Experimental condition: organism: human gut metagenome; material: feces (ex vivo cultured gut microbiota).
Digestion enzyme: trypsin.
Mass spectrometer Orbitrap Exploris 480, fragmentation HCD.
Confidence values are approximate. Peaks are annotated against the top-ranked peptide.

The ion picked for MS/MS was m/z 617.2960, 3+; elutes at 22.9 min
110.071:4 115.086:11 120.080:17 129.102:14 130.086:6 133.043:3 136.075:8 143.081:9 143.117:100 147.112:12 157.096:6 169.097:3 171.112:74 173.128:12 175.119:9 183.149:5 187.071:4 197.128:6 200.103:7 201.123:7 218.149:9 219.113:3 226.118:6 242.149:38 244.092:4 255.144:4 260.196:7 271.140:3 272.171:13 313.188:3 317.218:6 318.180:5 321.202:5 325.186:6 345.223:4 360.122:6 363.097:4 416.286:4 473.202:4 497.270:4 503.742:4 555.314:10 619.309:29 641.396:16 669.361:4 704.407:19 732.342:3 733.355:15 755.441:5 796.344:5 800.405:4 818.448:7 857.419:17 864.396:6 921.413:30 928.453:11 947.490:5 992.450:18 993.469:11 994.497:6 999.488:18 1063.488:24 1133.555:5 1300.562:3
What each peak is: 147.112 y1 +K, 218.149 y2 +A, 317.218 y3 +V, 416.286 y4 +V, 641.396 y6 +PQ, 321.202 y6²⁺, 755.441 y7 +N, 171.112 b2 +AV, 318.180 b3 +F, 129.102 y1-H2O, 130.086 y1-NH3, 201.123 y2-NH3, 143.117 a2, 325.186 int. PQV, 363.097 int. SC(cam)D, 120.080 F immonium, 133.043 C(cam) immonium
Ranked matches:
  AVFASC(cam)DSEQNPQVVAK	confident
PTMs: carbamidomethylation on C6; Theoretical neutral mass: 1848.8676 Da; Bond coverage: 8 of 16; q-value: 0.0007; Measured neutral mass: 1848.866 Da
Probable second peptide in the scan: AVAAGMNPM(ox)DLK/2 at m/z 617.30, with 242.149 b3, 260.196 y2, 313.188 b4, 619.309 y5, 733.355 y6, 864.396 y7, 921.413 y8, 992.450 y9, 1063.488 y10